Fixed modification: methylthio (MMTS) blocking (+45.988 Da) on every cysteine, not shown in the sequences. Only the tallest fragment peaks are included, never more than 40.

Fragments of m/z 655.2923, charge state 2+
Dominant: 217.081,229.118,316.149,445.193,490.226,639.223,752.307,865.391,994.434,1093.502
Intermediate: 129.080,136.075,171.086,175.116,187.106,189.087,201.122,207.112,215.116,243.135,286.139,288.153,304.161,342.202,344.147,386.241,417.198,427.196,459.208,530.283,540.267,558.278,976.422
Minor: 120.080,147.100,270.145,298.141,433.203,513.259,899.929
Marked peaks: 175.116 y1 | 189.087 a2 | 201.122 internal VE-CO | 217.081 b2 | 229.118 internal VE | 243.135 internal EL | 288.153 a3 | 298.141 b3-H2O | 304.161 y2 | 316.149 b3 | 342.202 internal VEL | 344.147 internal DVE | 417.198 a4 | 433.203 y3 | 445.193 b4 | 490.226 y4 | 530.283 a5 | 540.267 b5-H2O | 558.278 b5 | 639.223 y5 | 752.307 y6 | 865.391 y7 | 976.422 y8-H2O | 994.434 y8 | 1093.502 y9
ID: TDVELLCGEER
Match probability: 0.99
Competing matches: none
Modifications: only the fixed ones
Elemental formula: C52H88N14O21S2
Monoisotopic mass: 1308.5690 Da
Error: +0.8 ppm

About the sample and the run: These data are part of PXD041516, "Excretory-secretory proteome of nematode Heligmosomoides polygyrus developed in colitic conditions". Sample: Heligmosomoides polygyrus bakeri. The study compares the excretory-secretory proteins of Heligmosomoides polygyrus bakeri fourth-stage larvae, males and females, that developed in mice with dextran sulphate sodium-induced colitis or in untreated control mice. Larvae were collected six days after infection, cultured by sex, and their secreted proteins identified by LC-MS/MS. Sample details: material: excretory-secretory products; time: L4 stage (6 days post infection). Cleaved with trypsin. Analysis was carried out on LTQ Orbitrap Elite.